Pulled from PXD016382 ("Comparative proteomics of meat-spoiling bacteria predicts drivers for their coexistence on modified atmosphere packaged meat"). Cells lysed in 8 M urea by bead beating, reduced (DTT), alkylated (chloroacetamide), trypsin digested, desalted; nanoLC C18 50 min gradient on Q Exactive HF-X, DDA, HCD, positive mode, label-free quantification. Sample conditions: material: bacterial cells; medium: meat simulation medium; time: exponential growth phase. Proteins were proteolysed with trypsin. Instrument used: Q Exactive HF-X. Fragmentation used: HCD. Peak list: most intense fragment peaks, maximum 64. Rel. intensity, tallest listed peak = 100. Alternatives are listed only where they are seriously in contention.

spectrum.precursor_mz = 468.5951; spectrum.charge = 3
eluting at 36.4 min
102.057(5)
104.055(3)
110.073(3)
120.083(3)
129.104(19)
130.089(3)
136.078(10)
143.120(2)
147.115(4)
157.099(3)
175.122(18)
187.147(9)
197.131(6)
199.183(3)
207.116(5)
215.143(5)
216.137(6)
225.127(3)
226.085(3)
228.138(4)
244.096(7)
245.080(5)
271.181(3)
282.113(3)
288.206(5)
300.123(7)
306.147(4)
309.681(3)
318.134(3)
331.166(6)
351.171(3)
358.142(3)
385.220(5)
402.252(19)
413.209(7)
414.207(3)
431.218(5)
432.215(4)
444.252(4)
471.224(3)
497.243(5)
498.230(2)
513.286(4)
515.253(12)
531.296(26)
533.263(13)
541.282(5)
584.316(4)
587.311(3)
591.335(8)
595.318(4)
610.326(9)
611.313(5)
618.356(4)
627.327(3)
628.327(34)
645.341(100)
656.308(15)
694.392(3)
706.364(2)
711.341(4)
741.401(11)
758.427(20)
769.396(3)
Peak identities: [(175.122, "y(1) +R"), (288.206, "y(2) +I"), (402.252, "y(3) +N"), (531.296, "y(4) +E"), (645.341, "y(5) +N"), (758.427, "y(6) +I"), (216.137, "b(2) +SK"), (331.166, "b(3) +D"), (432.215, "b(4) +T"), (533.263, "b(5) +T"), (271.181, "y(2)-NH3"), (513.286, "y(4)-H2O"), (627.327, "y(5)-H2O"), (741.401, "y(6)-NH3"), (414.207, "b(4)-H2O"), (515.253, "b(5)-H2O"), (187.147, "internal TL-CO"), (197.131, "internal TL-H2O"), (215.143, "internal TL"), (226.085, "internal NE-H2O"), (228.138, "internal IN"), (244.096, "internal NE"), (300.123, "internal DTT-H2O"), (318.134, "internal DTT"), (358.142, "internal NEN"), (431.218, "internal DTTL"), (471.224, "internal INEN"), (102.057, "imm. E")]
Likeliest peptide: SKDTTLINENIR, firm, 99%
Modifications: none | Molecular formula: C58H102N18O22 | Monoisotopic mass: 1402.7416 Da | Precursor mass error: +15.6 ppm | Organism: Brochothrix thermosphacta | Residues the ladder does not order: S1-K2